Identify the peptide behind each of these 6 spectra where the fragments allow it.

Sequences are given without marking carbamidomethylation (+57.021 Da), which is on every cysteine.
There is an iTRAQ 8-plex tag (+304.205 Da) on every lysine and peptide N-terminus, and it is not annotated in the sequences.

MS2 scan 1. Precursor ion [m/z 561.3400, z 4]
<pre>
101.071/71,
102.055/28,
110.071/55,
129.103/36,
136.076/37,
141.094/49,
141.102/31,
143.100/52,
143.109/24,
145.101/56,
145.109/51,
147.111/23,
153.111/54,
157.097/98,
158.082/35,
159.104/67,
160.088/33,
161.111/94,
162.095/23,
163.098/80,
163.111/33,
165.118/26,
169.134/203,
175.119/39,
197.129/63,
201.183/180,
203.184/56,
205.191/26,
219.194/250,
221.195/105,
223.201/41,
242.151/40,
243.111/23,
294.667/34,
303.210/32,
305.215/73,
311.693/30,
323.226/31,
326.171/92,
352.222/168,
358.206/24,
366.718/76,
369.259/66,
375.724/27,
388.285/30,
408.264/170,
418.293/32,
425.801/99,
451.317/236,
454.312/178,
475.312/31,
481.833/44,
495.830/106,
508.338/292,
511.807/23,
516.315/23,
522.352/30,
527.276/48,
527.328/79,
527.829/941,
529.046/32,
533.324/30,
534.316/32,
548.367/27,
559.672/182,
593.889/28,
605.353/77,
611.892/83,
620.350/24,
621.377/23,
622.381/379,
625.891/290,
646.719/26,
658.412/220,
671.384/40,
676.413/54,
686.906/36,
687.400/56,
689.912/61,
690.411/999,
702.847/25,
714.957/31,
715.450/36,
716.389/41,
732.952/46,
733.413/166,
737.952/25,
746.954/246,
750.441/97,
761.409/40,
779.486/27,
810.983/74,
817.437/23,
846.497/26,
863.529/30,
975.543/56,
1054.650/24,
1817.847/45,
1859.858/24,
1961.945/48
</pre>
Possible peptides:
* KLGM(ox)PVEIQNGK (confidence 0.99)
Annotation: 451.317 (y1); 508.338 (y2); 622.381 (y3); 311.693 (y3 2+); 750.441 (y4); 375.724 (y4 2+); 863.529 (y5); 369.259 (b1 2+); 425.801 (b2 2+); 454.312 (b3 2+); 1054.650 (b4); 527.829 (b4 2+); 625.891 (b6 2+); 690.411 (b7 2+); 746.954 (b8 2+); 810.983 (b9 2+); 605.353 (y3-NH3); 733.413 (y4-NH3); 846.497 (y5-NH3); 975.543 (y6-NH3); 737.952 (b8-H2O 2+); 169.134 (int(PV-CO)); 197.129 (int(PV)); 242.151 (int(IQ)); 243.111 (int(QN)); 326.171 (int(PVE)); 101.071 (immonium Q); 102.055 (immonium E); 305.215 (whole tag)

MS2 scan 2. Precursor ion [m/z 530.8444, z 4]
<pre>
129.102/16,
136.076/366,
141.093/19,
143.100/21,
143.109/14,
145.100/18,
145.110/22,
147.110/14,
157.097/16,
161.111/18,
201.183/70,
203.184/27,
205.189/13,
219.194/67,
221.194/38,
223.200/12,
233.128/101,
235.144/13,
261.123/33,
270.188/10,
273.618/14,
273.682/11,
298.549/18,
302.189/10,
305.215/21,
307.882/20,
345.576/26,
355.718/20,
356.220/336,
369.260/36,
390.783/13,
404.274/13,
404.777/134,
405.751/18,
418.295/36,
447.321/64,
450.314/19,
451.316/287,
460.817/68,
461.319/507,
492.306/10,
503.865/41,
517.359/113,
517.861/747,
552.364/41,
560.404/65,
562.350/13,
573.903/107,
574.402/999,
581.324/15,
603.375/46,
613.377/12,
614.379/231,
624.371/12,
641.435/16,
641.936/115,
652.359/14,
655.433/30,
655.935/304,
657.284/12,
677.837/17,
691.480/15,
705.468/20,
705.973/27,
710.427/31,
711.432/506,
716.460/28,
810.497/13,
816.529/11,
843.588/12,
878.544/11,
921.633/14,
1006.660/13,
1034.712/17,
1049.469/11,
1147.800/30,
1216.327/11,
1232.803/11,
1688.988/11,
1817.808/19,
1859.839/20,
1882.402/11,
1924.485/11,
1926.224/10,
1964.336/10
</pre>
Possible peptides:
* KAIILYVPYK (confidence 0.99)
Annotation: 451.316 (y1); 614.379 (y2); 711.432 (y3); 356.220 (y3 2+); 810.497 (y4); 405.751 (y4 2+); 369.260 (b1 2+); 404.777 (b2 2+); 921.633 (b3); 461.319 (b3 2+); 1034.712 (b4); 517.861 (b4 2+); 1147.800 (b5); 574.402 (b5 2+); 655.935 (b6 2+); 705.468 (b7 2+); 233.128 (int(PY-CO)); 261.123 (int(PY)); 136.076 (immonium Y); 305.215 (whole tag); 705.973 (b7 2+ isotope)

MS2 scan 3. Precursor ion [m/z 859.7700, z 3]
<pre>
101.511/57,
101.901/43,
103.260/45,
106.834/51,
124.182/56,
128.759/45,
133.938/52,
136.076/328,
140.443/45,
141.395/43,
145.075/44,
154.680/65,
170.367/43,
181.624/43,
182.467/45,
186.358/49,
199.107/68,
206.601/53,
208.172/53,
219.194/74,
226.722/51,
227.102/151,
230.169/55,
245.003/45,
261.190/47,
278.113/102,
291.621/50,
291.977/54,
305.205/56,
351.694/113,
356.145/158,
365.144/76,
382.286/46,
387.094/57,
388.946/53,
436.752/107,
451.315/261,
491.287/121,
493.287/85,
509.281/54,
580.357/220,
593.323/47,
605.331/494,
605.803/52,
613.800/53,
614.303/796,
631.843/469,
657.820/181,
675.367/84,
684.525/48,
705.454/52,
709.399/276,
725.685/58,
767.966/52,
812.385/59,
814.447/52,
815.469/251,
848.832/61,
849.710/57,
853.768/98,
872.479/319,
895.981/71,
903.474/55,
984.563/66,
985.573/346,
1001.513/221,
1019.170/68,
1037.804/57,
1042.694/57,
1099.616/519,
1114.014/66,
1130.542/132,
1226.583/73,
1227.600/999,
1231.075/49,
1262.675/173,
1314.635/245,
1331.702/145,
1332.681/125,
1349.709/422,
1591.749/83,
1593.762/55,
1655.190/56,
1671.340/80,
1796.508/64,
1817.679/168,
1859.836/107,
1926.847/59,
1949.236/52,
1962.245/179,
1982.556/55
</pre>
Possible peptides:
* WNPLGLNYSPEEYEEK via the M+1 peak (confidence 0.99)
Annotation: 451.315 (y1); 580.357 (y2); 709.399 (y3); 1001.513 (y5); 1130.542 (y6); 1227.600 (y7); 614.303 (y7 2+); 1314.635 (y8); 657.820 (y8 2+); 1591.749 (y10); 491.287 (b1); 605.331 (b2); 815.469 (b4); 872.479 (b5); 985.573 (b6); 1099.616 (b7); 1262.675 (b8); 1349.709 (b9); 1331.702 (b9-H2O); 1332.681 (b9-NH3); 853.768 (prec-NH3 3+); 199.107 (int(PE-CO)); 227.102 (int(PE)); 278.113 (int(NY)); 356.145 (int(PEE)); 365.144 (int(NYS)); 136.076 (immonium Y)

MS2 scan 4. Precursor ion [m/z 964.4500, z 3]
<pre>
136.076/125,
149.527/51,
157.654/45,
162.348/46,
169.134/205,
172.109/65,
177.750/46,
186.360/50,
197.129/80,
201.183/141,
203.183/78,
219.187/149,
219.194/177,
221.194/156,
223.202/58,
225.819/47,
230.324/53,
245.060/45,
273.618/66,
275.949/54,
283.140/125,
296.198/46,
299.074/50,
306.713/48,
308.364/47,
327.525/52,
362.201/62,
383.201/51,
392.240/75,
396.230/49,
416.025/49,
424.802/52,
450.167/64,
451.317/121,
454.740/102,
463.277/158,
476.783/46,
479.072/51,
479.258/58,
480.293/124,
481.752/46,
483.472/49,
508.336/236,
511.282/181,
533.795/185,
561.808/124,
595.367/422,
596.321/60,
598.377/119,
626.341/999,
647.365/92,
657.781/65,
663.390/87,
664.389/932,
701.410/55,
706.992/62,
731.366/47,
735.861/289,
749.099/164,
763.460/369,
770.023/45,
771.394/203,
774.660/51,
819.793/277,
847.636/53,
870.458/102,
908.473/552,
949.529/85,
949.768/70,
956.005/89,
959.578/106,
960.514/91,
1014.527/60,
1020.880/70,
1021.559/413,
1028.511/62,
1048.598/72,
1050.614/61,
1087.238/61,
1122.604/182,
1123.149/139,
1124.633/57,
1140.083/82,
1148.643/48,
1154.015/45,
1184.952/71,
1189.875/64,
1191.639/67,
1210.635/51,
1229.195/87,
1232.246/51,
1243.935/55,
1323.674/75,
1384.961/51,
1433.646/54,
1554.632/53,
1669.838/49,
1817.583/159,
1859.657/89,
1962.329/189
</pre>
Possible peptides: none found

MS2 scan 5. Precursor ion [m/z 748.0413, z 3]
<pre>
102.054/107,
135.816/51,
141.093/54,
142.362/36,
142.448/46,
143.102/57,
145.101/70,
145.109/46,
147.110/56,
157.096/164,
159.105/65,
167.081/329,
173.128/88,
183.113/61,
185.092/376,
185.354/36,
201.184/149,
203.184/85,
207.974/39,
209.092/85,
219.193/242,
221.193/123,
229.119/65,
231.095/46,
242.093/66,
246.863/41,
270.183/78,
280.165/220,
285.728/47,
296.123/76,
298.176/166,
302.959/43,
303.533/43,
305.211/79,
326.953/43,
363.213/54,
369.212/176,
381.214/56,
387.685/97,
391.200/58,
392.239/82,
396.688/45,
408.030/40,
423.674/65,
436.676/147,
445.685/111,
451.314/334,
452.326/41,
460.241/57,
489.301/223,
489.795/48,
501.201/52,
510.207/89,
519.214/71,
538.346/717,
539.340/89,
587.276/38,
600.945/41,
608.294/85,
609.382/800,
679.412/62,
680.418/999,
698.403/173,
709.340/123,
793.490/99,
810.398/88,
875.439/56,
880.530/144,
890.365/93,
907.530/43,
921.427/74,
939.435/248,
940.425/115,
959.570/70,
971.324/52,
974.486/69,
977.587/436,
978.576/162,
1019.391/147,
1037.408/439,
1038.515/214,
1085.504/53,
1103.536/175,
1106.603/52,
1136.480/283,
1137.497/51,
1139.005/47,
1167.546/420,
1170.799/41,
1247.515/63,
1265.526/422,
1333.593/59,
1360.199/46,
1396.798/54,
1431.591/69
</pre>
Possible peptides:
* SM(ox)S(ph)TTEVEPSIAASK (confidence 0.80)
* SM(ox)ST(ph)TEVEPSIAASK (confidence 0.10)
* S(ph)M(ox)STTEVEPSIAASK (confidence 0.05)
Same sequence; the site is what is uncertain.
Annotation for the first candidate: 451.314 (y1); 538.346 (y2); 609.382 (y3); 680.418 (y4); 793.490 (y5); 880.530 (y6); 977.587 (y7); 489.301 (y7 2+); 392.239 (b1); 1037.408 (b6); 1136.480 (b7); 1265.526 (b8); 959.570 (y7-H2O); 608.294 (b3-H3PO4); 709.340 (b4-H3PO4); 810.398 (b5-H3PO4); 890.365 (b5-H2O); 939.435 (b6-H3PO4); 1019.391 (b6-H2O); 1038.515 (b7-H3PO4); 1167.546 (b8-H3PO4); 1247.515 (b8-H2O); 1431.591 (b10-H2O); 157.096 (int(PS-CO)); 167.081 (int(PS-H2O)); 185.092 (int(PS)); 229.119 (int(EV)); 231.095 (int(TE)); 280.165 (int(PSI-H2O)); 298.176 (int(PSI)); 369.212 (int(PSIA)); 102.054 (immonium E); 305.211 (whole tag); 452.326 (y1 isotope); 489.795 (y7 2+ isotope); 539.340 (y2 isotope); 940.425 (b6-H3PO4 isotope); 978.576 (y7 isotope); 1137.497 (b7 isotope)

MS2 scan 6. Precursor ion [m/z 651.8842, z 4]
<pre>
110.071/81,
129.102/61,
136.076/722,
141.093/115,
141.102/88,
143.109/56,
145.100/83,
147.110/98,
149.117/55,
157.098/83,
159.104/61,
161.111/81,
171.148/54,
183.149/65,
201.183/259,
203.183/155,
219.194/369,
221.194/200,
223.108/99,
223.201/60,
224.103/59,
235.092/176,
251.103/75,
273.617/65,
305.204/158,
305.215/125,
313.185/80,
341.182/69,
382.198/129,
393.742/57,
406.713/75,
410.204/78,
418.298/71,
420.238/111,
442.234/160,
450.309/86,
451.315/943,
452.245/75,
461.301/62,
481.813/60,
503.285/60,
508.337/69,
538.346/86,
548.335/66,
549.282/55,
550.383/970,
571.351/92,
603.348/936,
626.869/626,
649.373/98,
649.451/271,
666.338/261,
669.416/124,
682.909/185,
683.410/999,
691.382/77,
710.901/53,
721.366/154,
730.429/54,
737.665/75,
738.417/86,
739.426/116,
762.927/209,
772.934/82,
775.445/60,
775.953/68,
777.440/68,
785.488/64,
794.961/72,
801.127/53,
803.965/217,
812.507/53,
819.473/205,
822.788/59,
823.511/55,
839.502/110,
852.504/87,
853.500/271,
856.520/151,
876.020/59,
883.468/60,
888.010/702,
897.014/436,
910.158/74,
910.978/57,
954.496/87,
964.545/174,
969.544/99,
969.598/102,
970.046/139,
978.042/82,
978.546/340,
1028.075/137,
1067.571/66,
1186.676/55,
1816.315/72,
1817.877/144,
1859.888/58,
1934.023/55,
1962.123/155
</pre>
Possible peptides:
* DETAVKLPSGVSYVVK (confidence 0.99)
Annotation: 451.315 (y1); 550.383 (y2); 649.451 (y3); 812.507 (y4); 420.238 (b1); 549.282 (b2); 721.366 (b4); 626.869 (b6 2+); 683.410 (b7 2+); 775.445 (b9 2+); 803.965 (b10 2+); 853.500 (b11 2+); 897.014 (b12 2+); 978.546 (b13 2+); 1028.075 (b14 2+); 969.598 (y13-NH3 2+); 794.961 (b10-H2O 2+); 888.010 (b12-H2O 2+); 969.544 (b13-H2O 2+); 129.102 (int(GV-CO)); 157.098 (int(GV)); 223.108 (int(SY-CO)); 251.103 (int(SY)); 341.182 (int(PSGV)); 136.076 (immonium Y); 305.215 (whole tag); 775.953 (b9 2+ isotope); 970.046 (b13-H2O 2+ isotope)

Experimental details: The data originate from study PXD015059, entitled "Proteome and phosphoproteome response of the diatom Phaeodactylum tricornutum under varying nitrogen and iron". The sample was taken from Phaeodactylum tricornutum. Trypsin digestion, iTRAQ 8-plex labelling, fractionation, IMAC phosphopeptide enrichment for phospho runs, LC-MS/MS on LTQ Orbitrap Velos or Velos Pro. The peptides were measured on LTQ Orbitrap Velos.